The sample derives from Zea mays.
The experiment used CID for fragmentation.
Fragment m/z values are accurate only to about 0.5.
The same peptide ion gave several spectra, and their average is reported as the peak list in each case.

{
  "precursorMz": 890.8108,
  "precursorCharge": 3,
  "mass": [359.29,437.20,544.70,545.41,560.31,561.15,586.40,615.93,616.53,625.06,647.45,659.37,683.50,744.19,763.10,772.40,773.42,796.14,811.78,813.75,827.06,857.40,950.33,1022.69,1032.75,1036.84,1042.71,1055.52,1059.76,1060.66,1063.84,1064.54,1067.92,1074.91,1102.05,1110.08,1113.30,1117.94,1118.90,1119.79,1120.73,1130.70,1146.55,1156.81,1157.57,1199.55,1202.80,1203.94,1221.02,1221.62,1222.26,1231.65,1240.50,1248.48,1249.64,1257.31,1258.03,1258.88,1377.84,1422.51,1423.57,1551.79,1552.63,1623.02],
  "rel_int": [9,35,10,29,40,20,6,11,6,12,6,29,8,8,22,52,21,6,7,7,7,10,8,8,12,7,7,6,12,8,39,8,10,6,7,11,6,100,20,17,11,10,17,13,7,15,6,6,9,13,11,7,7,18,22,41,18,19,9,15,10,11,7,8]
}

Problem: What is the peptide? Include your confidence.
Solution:
1. (tmt)-EADNLLFNFEEPLK(tmt)DYVR (prob. 0.99)

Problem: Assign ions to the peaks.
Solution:
* 1117.94 = b15 2+
* 772.40 = b5
* 560.31 = y7 2+
* 1063.84 = y15 2+
* 437.20 = y3
* 659.37 = b4
* 545.41 = b3
* 763.10 = y10 2+
* 773.42 = b5 iso1
* 1248.48 = y8 or b17 2+
* 1146.55 = b8
* 1199.55 = b16 2+
* 1422.51 = b10
* 1156.81 = y17 2+
* 1032.75 = b7
* 625.06 = y8 2+
* 1551.79 = b11
* 1423.57 = b10 iso1
* 857.40 = a6
* 359.29 = b1
* 1377.84 = y9
* 1022.69 = y6
* 950.33 = y13 2+
* 1231.65 = y8-NH3
* 1552.63 = b11 iso1
* 647.45 = b9 2+

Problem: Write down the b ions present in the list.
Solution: b1, b3, b4, b5, b7, b8, b9, b10, b11, b15 and b16.

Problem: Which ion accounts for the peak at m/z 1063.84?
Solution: The ion observed at m/z 1063.84 is y15 2+. It represents the last 15 residues (NLLFNFEEPLKDYVR), charge 2+.

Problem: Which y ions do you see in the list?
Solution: y3, y6, y7, y8, y9, y10, y13, y15 and y17.